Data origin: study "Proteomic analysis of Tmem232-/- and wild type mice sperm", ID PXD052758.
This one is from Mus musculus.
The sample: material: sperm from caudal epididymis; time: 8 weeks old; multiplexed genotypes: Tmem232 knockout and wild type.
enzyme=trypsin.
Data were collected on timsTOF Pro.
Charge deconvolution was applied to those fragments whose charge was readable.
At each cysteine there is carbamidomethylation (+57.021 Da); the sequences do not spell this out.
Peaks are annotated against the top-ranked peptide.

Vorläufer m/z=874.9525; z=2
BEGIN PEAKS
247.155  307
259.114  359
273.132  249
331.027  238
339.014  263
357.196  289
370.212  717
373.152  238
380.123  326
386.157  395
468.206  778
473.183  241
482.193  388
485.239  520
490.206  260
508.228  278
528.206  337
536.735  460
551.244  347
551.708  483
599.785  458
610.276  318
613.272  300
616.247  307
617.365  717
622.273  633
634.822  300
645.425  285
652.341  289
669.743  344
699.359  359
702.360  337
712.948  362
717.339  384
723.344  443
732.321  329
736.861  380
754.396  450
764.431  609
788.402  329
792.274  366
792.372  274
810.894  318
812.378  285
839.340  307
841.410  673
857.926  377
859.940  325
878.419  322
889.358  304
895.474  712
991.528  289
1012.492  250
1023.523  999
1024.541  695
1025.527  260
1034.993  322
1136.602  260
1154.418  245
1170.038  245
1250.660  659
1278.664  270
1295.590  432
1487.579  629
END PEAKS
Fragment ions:
- y8, 1023.523
- b3, 370.212
- y5, 617.365
- y7, 895.474
- y10, 1250.660
- y6, 764.431
- int(QENL), 485.239
- y12++, 754.396
- y9, 1136.602
Call: LQQENLQMFTQLQK (confidence 99%)
Molecular formula: C76H125N21O24S; Precursor error: -1.3 ppm; Bond coverage: 8 of 13; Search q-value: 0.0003; Taxon: Mus musculus; Precursor neutral mass: 1747.890 Da